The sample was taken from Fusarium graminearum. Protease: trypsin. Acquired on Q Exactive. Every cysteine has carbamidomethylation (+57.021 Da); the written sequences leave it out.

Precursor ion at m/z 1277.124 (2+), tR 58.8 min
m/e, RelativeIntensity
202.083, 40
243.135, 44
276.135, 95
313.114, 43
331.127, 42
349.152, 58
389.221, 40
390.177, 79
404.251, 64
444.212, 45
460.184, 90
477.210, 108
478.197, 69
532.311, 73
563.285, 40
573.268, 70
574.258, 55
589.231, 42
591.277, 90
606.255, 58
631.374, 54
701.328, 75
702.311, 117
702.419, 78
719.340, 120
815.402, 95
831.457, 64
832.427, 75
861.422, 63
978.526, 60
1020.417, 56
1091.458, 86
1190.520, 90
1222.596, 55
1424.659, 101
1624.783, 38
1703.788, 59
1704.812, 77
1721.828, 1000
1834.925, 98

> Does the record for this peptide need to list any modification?
No modification to report.

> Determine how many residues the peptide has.
23 residues.

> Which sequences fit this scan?
  IESNFQIPSLSDEDFEAVQSVAK, probability 0.99

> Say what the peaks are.
1721.828 = y16, 719.340 = b6, 702.311 = b6-17, 477.210 = SNFQ internal, 1424.659 = y13, 1834.925 = y17, 276.135 = FQ internal, 815.402 = b7-17, 591.277 = b5, 390.177 = NFQ internal, 702.419 = y7, 1704.812 = y16-17, 701.328 = b6-18, 832.427 = b7, 532.311 = y5, 573.268 = b5-18, 478.197 = ESNF internal, 831.457 = y8, 404.251 = y4, 861.422 = y16(2+), 978.526 = y9, 1703.788 = y16-18, 349.152 = SNF internal, 574.258 = b5-17, 1222.596 = y11, 631.374 = y6, 444.212 = b4, 243.135 = b2, 313.114 = ESN-18 internal, 331.127 = ESN internal, 202.083 = SN internal, 563.285 = a5, 389.221 = FQI internal, 1624.783 = y15

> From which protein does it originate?
NADP-dependent oxidoreductase domain-containing protein (FUG_LOCUS562588, A0A2H3GPW0, Gibberella zeae), residues 277 to 299.